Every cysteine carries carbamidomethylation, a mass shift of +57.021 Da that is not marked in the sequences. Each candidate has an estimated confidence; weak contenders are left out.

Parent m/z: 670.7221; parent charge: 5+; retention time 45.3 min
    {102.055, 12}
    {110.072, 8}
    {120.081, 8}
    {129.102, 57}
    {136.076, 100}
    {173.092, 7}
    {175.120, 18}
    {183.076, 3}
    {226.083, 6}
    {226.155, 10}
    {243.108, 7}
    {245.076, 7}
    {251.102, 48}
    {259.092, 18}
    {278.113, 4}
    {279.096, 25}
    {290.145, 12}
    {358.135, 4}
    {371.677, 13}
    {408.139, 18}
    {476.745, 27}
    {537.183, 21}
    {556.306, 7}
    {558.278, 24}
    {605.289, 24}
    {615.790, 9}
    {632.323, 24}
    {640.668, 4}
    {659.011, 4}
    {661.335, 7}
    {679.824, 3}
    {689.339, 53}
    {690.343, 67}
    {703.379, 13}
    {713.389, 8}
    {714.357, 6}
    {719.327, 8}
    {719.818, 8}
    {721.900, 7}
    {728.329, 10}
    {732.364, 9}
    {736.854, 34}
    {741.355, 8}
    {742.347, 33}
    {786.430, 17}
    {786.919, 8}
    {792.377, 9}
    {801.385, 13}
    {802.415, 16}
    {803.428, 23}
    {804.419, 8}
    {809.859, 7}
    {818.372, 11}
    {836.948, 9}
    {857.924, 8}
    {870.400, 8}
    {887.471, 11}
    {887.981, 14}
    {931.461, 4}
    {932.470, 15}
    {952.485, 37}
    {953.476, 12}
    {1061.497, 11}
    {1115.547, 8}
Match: GAKW(ox)TTAPKPTMADELYNQDYPIHSVEDR
Certainty: low, 60%
Alternative assignments: GAKWTTAPKPTM(ox)ADELYNQDYPIHSVEDR (very low, 30%)
Same sequence; the site is what is uncertain.
Observed mass: 3348.574 Da
Ion assignments, assuming the first:
* 102.055 = imm(E)
* 110.072 = imm(H)
* 136.076 = imm(Y)
* 173.092 = int TA
* 175.120 = y1
* 226.155 = int PK
* 243.108 = int NQ
* 245.076 = int DE
* 278.113 = int YN
* 290.145 = y2
* 358.135 = int NQD
* 371.677 = y6++
* 476.745 = y8++
* 558.278 = y9++
* 605.289 = y5
* 615.790 = y10++
* 661.335 = b6
* 679.824 = y11++
* 714.357 = b7-H2O
* 728.329 = y12-NH3++
* 732.364 = b7
* 736.854 = b14++
* 742.347 = y6
* 792.377 = b15-H2O++
* 801.385 = b15++
* 809.859 = y13-NH3++
* 818.372 = y13++
* 857.924 = b16++
* 952.485 = y8
* 1115.547 = y9
Looks chimeric with: DYEEIGPSICR [z=2] - b2 279.096, b3 408.139, b4 537.183, y6 689.339, y8 931.461

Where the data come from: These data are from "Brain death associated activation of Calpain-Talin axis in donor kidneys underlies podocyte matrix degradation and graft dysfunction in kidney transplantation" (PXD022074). Taxon: Homo sapiens. Experimental condition: run type: fraction series; material: kidney cortex biopsy, pooled; fraction: gel slice 14. The protease used was trypsin. Analysis was carried out on Q Exactive HF.